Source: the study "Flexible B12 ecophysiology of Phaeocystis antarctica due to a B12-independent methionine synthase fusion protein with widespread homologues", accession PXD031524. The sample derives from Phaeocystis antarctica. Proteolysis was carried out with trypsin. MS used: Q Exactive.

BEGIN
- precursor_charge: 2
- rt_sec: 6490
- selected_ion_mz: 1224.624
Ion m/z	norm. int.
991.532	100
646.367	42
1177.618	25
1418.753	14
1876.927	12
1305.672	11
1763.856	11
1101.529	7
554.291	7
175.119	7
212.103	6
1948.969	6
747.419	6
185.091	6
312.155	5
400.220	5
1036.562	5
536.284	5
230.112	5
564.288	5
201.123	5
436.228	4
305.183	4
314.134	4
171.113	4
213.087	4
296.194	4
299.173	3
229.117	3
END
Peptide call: GIQTTALDDDIQWPFTPLNFR
Probability: 0.90
Modifications: none
Calculated mass: 2447.2121 Da
Matched intensity: 83%
Bonds covered: 13 of 20
Protein: H(+)-transporting two-sector ATPase (PANT1444_LOCUS12218, A0A7S0HS40)
Protein positions: 107-127
Protein's organism: Phaeocystis antarctica
Annotation:
m/z 175.12: y1
m/z 436.23: y3
m/z 646.37: y5
m/z 747.42: y6
m/z 991.53: y8
m/z 1177.62: y9
m/z 1305.67: y10
m/z 1418.75: y11
m/z 1763.86: y14
m/z 1876.93: y15
m/z 171.11: b2
m/z 299.17: b3
m/z 400.22: b4
m/z 554.29: b6-H2O
m/z 201.12: internal LD-CO
m/z 212.10: internal QT-H2O
m/z 229.12: internal LD
m/z 230.11: internal QT